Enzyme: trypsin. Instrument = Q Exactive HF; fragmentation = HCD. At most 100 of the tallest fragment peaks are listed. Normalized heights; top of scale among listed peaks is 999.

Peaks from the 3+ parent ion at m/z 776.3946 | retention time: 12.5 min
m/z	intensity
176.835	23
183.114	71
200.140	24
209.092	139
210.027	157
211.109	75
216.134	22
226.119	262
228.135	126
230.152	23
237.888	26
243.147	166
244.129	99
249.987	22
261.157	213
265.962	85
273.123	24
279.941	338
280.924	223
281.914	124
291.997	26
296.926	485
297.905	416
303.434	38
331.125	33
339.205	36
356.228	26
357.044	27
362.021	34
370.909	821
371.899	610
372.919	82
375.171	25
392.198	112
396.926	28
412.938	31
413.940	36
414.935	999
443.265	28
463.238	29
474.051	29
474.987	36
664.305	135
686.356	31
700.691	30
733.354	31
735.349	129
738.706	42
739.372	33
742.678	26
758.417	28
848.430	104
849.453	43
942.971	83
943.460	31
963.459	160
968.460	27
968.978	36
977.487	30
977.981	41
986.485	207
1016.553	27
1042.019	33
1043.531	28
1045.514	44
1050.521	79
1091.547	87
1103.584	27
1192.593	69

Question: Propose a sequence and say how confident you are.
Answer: INKSENFSSKTKDLASNAMNK
Confidence: 0.99
Next best: n/a

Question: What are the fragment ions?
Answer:
- 200.140: a2
- 211.109: b2-NH3
- 228.135: b2
- 243.147: y2-H2O
- 244.129: y2-NH3
- 261.157: y2
- 273.123: internal ASN
- 331.125: internal SEN
- 339.205: b3-NH3
- 356.228: b3
- 375.171: y3-NH3
- 392.198: y3
- 443.265: b4
- 463.238: y4
- 664.305: y6
- 686.356: b6
- 700.691: y19^3+
- 735.349: y7
- 738.706: y20^3+
- 739.372: y14-NH3^2+
- 848.430: y8
- 942.971: y17^2+
- 963.459: y9
- 977.487: y18-H2O^2+
- 977.981: y18-NH3^2+
- 986.485: y18^2+
- 1042.019: y19-NH3^2+
- 1050.521: y19^2+
- 1091.547: y10
- 1192.593: y11